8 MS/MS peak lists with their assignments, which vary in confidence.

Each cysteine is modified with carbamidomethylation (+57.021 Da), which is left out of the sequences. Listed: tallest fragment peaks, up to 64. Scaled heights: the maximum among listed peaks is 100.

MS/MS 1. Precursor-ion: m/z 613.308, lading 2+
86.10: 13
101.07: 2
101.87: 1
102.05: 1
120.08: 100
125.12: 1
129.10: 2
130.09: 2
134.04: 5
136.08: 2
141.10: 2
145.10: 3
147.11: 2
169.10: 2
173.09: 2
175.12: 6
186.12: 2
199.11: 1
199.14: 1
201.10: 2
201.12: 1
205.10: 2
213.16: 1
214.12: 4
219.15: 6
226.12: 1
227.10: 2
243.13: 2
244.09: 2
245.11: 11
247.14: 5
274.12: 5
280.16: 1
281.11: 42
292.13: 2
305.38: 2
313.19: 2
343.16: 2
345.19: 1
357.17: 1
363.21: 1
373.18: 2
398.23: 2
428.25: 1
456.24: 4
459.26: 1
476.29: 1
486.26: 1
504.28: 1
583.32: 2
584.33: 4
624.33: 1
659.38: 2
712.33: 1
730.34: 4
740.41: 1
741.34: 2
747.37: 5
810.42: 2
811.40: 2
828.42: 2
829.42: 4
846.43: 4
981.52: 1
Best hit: unidentified

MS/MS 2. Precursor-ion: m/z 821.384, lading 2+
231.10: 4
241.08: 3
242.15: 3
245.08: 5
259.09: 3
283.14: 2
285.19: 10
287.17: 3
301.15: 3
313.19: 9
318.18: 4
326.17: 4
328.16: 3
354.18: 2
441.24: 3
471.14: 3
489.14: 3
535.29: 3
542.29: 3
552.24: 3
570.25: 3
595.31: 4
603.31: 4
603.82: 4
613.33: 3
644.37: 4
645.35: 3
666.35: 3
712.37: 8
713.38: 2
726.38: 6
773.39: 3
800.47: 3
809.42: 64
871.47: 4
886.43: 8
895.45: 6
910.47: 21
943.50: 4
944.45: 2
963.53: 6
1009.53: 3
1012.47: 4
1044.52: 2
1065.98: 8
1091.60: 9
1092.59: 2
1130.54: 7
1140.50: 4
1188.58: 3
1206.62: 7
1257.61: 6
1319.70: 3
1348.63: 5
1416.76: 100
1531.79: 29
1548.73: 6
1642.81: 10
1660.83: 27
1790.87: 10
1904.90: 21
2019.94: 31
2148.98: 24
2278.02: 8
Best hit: none found

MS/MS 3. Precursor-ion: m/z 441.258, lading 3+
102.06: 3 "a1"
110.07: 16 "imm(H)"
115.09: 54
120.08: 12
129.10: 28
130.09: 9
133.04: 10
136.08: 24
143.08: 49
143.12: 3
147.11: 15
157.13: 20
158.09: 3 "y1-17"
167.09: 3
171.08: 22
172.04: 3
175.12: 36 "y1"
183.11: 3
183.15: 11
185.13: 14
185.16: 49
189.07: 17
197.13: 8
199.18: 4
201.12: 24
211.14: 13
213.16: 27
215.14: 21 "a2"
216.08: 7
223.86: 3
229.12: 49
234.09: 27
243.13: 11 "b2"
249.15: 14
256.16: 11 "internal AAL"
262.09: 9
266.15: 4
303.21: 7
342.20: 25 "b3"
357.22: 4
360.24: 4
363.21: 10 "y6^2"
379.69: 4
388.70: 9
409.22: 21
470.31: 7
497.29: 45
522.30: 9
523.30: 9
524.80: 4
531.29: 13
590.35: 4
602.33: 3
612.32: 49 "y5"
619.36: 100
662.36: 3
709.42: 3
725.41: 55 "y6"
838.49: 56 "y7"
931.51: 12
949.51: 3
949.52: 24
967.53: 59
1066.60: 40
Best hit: EIVAALITAQHR - 0.70

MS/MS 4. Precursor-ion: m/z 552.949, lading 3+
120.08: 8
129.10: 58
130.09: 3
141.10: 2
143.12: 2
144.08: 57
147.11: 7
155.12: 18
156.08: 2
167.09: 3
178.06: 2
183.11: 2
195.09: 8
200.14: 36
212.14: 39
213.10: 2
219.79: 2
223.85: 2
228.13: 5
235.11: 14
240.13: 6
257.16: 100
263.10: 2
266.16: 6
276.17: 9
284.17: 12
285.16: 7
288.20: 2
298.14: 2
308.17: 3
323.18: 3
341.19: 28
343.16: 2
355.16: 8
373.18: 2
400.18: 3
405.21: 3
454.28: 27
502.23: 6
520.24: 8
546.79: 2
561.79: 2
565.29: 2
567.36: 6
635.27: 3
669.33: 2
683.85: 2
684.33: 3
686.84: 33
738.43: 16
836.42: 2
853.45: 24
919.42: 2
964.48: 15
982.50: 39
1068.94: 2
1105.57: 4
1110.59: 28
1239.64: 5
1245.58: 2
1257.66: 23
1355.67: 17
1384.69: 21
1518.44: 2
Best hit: not identified

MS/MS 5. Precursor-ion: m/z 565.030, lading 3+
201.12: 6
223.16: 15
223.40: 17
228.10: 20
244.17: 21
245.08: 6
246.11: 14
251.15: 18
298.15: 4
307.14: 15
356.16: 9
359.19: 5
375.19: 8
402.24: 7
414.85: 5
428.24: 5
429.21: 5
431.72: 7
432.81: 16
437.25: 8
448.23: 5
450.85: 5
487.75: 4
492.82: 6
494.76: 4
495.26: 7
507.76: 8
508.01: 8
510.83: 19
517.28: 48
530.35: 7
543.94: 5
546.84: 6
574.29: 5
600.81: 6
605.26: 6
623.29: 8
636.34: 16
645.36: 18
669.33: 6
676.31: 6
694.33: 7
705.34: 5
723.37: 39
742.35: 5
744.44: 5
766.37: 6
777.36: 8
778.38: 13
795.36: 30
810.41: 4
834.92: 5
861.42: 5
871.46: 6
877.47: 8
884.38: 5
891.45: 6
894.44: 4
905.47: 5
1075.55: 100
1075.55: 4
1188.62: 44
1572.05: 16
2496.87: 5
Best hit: none found

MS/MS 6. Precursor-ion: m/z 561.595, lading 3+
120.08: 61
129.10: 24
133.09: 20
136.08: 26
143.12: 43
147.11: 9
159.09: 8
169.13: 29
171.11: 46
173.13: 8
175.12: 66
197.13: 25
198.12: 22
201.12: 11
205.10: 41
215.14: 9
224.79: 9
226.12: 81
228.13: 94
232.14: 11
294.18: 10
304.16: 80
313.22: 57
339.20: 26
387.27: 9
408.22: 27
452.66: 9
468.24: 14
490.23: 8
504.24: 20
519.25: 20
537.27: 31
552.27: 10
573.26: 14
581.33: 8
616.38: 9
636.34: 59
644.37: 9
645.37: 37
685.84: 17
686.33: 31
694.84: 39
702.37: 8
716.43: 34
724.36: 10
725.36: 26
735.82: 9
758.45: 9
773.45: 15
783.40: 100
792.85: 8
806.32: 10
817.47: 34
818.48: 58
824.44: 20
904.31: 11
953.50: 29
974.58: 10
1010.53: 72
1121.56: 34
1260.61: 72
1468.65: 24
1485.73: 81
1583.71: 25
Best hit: none found

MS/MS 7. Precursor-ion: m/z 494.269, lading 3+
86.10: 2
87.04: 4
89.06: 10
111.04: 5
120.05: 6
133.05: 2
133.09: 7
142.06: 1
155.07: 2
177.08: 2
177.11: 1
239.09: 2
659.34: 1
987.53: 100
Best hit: no reliable match

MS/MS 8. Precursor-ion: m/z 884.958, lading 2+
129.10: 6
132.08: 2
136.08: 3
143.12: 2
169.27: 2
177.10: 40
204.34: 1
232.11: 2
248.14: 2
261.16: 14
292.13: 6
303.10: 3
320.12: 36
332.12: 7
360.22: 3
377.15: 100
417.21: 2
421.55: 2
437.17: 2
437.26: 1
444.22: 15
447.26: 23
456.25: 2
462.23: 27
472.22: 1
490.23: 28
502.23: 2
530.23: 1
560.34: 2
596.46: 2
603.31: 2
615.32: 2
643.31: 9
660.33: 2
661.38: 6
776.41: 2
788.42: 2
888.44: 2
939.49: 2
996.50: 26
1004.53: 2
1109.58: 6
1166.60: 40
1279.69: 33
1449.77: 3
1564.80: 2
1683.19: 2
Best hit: unidentified

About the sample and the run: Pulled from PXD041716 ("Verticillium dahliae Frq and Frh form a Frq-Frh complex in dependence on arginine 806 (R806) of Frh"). Organism(s): Verticillium dahliae JR2. Digestion protease: trypsin. MS instrument: Q Exactive HF. Processing: isotope clusters collapsed and converted to charge 1; other peaks left as measured.